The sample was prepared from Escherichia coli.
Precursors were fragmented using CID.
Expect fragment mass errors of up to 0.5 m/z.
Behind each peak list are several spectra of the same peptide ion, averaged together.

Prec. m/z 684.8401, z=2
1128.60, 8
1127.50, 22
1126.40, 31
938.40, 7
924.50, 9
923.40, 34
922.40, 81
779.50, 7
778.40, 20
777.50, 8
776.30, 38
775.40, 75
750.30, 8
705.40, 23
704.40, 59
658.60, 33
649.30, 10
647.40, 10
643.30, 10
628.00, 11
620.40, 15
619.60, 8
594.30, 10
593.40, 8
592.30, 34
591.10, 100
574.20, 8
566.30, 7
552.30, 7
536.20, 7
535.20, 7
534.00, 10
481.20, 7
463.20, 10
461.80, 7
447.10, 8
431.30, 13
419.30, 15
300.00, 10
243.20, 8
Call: IEGFFAIC[+57.0215]QQR (99%)
Chemical formula: C61H93N17O17S | Calculated mass: 1367.6656 Da | Share of listed intensity explained: 75% | Bond coverage: 7 of 10 | Taxon: Escherichia coli | Stretches of unproven order: I1-E2, Q9-R11
Marked peaks:
1128.60, 8 ?
1127.50, 22 y9 isotope
1126.40, 31 y9
938.40, 7 b8
924.50, 9 ?
923.40, 34 y7 isotope
922.40, 81 y7
779.50, 7 b7 isotope
778.40, 20 b7
777.50, 8 ?
776.30, 38 y6 isotope
775.40, 75 y6
750.30, 8 a7
705.40, 23 y5 isotope
704.40, 59 y5
658.60, 33 ?
649.30, 10 ?
647.40, 10 b6-H2O
643.30, 10 ?
628.00, 11 ?
620.40, 15 ?
619.60, 8 ?
594.30, 10 b5
593.40, 8 ?
592.30, 34 ?
591.10, 100 y4
574.20, 8 y4-NH3
566.30, 7 a5
552.30, 7 ?
536.20, 7 ?
535.20, 7 ?
534.00, 10 ?
481.20, 7 ?
463.20, 10 ?
461.80, 7 y7^2
447.10, 8 b4
431.30, 13 y3
419.30, 15 a4
300.00, 10 b3
243.20, 8 b2